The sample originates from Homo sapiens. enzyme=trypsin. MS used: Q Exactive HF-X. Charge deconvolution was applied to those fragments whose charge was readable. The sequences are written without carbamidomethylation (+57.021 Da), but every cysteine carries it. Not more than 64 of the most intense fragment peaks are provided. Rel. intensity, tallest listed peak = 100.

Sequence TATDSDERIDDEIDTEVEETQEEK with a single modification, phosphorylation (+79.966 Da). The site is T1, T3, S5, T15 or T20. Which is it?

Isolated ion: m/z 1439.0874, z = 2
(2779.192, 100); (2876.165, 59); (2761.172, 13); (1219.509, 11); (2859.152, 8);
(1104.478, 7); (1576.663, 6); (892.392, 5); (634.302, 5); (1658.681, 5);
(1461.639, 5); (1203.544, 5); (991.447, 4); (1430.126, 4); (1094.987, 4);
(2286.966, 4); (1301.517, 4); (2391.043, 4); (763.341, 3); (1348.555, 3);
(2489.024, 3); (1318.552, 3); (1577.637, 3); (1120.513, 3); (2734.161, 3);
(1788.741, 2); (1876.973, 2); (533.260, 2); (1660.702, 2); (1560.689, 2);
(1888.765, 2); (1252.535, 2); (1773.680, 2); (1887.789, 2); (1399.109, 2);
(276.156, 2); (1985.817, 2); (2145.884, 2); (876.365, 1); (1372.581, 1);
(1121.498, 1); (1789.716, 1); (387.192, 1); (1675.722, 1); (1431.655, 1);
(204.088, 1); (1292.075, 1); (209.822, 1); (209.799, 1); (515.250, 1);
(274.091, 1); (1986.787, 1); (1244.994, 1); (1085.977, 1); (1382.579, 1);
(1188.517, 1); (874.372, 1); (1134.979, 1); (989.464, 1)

Putting the modification on T15 matches y5 at 634.302, y7 at 892.392 and y8 at 991.447; putting it on T20 does not. Putting the modification on T15 matches b10 at 1104.478, b11 at 1219.509 and b14 at 1576.663; putting it on S5 does not. The ion evidence from b10 at 1104.478, b11 at 1219.509 and b14 at 1576.663 matches a modified T15 and not a modification on T3. So it is T15: TATDSDERIDDEIDT(+79.97)EVEETQEEK.

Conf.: secure
What each peak is: b11 = 1219.509, b10 = 1104.478, b14 = 1576.663, y7 = 892.392, y5 = 634.302, y13 = 1658.681, b13 = 1461.639, y10-H3PO4 = 1203.544, y8 = 991.447, y18-H3PO4++ = 1094.987, y18 = 2286.966, y10 = 1301.517, y20-H3PO4 = 2391.043, y6 = 763.341, b12 = 1348.555, y20 = 2489.024, y11-H3PO4 = 1318.552, y9 = 1120.513, b16-H3PO4 = 1788.741, y4 = 533.260, y13-H3PO4 = 1560.689, b22-H3PO4++ = 1252.535, y14 = 1773.680, b17-H3PO4 = 1887.789, y2 = 276.156, b17 = 1985.817, b19-H3PO4 = 2145.884, b8 = 876.365, y3-H2O = 387.192, y14-H3PO4 = 1675.722, y12-H3PO4 = 1431.655, y4-H2O = 515.250, y20++ = 1244.994, y7-H2O = 874.372, y18-H2O++ = 1134.979, b9 = 989.464